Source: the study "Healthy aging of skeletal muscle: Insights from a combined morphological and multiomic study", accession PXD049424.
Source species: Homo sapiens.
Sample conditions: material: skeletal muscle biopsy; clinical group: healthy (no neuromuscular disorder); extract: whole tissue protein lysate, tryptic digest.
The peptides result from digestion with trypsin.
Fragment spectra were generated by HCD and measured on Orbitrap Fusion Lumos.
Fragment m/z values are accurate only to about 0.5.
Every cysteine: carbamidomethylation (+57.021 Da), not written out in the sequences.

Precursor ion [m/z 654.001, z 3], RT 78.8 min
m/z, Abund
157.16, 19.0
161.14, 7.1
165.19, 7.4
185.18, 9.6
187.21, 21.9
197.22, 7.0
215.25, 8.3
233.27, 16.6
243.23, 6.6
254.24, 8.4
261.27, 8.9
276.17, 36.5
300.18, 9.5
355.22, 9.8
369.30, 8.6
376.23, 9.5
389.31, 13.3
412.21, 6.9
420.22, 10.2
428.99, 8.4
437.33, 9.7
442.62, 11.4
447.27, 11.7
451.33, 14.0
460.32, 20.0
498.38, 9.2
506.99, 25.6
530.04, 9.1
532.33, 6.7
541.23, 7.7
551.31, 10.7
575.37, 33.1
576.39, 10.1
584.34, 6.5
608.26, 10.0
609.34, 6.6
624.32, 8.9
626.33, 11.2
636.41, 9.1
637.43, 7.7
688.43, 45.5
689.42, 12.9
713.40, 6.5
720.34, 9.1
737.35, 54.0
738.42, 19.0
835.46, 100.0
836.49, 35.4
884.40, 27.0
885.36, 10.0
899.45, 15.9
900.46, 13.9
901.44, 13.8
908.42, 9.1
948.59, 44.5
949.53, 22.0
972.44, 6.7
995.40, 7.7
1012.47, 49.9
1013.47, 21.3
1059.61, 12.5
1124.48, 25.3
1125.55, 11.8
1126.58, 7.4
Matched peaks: none made
Interpretation: no confident match